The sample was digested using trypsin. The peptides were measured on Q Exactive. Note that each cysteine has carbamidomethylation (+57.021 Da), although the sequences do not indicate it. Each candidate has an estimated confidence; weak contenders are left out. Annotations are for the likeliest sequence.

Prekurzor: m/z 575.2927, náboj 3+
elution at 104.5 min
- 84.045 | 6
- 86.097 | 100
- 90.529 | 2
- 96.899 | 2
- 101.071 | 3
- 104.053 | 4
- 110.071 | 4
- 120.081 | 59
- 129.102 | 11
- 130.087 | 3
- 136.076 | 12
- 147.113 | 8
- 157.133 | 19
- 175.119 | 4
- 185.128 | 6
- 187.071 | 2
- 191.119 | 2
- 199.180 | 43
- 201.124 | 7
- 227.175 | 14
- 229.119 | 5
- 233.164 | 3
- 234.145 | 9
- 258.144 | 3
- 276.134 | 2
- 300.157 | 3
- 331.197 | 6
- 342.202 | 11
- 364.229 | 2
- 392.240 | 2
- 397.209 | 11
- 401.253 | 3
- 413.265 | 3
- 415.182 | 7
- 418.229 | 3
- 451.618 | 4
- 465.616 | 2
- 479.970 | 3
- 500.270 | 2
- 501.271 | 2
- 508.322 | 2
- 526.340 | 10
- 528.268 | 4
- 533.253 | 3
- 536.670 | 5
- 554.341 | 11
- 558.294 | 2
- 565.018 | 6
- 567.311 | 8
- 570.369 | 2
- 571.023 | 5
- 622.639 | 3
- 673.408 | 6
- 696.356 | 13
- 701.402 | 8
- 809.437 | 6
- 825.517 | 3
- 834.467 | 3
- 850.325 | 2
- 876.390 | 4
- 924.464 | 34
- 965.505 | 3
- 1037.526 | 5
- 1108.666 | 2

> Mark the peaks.
m/z 86.097: immonium L/I
m/z 120.081: immonium F
m/z 129.102: y1-H2O
m/z 130.087: y1-NH3
m/z 147.113: y1
m/z 201.124: DL-CO internal
m/z 229.119: DL internal
m/z 234.145: y2
m/z 331.197: y3
m/z 342.202: b7-H2O++
m/z 418.229: y4
m/z 533.253: y5
m/z 554.341: b6
m/z 701.402: b7
m/z 876.390: y8

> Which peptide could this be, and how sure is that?
RGIGGIFFDDLDSPSK (99%)
Another precursor seems to contribute: LLDIEGLYSK, 2+, precursor 575.82. Ions: b2 227.175, y3 397.209, y5 567.311, y6 696.356, y7 809.437, y8 924.464